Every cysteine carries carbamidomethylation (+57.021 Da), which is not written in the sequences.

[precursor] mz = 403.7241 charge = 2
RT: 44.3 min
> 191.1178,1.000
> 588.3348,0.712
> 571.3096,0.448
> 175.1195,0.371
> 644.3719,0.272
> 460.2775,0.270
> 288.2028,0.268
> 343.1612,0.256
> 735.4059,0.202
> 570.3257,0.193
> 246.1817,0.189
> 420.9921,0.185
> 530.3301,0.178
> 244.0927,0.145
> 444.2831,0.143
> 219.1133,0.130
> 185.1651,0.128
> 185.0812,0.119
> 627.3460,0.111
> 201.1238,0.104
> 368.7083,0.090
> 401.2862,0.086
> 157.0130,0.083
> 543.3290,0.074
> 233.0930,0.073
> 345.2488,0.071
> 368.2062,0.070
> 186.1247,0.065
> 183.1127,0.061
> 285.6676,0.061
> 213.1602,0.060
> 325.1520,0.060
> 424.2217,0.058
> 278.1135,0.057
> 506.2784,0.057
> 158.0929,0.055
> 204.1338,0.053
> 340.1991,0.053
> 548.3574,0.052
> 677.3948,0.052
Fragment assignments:
- 246.1817: y2 +VK
- 345.2488: y3 +V
- 460.2775: y4 +D
- 588.3348: y5 +Q
- 735.4059: y6 +F
- 368.2062: y6(2+)
- 219.1133: b2 +AF
- 570.3257: y5-H2O
- 571.3096: y5-NH3
- 285.6676: y5-H2O(2+)
- 191.1178: a2
- 244.0927: int. QD
- 343.1612: int. QDV
Assignment: AFQDVVK [99%]
PTMs: none | Monoisotopic mass: 805.4334 Da | Backbone bonds with an ion: 5 of 6 | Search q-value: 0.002 | Protein's organism: Aquifex aeolicus | Termini: one end was not made by the enzyme | Order taken from the database: V6-K7

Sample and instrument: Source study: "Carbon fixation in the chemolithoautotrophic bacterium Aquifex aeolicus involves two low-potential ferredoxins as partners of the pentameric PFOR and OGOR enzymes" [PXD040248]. Organism of origin: Aquifex aeolicus. The sample: strain: VF5; material: cells; medium: SME mineral medium with thiosulfate under H2/CO2; time: late exponential phase; extract: total protein extract (5% SDS), S-Trap digestion. Peptides were produced with trypsin as the protease. Instrument: Q Exactive; fragmentation: HCD.